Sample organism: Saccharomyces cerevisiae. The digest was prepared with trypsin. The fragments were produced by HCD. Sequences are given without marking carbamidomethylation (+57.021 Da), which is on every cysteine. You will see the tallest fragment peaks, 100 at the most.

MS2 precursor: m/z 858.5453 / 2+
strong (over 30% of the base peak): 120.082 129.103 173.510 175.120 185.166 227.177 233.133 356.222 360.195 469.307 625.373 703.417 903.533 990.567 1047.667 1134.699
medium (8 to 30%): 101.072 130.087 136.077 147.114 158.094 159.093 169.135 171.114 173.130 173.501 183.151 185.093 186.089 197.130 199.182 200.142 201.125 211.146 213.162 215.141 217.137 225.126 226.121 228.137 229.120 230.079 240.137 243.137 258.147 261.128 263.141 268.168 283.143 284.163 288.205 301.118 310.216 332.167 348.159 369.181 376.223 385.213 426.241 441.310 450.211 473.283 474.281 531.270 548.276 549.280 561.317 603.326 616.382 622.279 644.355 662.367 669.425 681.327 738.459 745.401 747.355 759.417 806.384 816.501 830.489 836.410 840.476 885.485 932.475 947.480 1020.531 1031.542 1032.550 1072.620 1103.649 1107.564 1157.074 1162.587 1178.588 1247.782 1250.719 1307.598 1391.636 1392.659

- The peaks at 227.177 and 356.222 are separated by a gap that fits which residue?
  Taking the difference yields 129.045, in agreement with glutamate (E), residue mass 129.043.

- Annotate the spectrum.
  356.22 [b3] | 625.37 [y6] | 1134.70 [y11] | 1047.67 [y10] | 129.10 [y1-H2O] | 469.31 [b4] | 227.18 [b2] | 199.18 [a2] | 147.11 [y1] | 310.22 [int. PVI] | 1247.78 [y12] | 284.16 [int. SPV] | 441.31 [a4] | 268.17 [int. PLG] | 738.46 [y7] | 669.43 [b6] | 130.09 [y1-NH3]

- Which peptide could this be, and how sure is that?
  1) LIELISPVIIPLGNPK 99%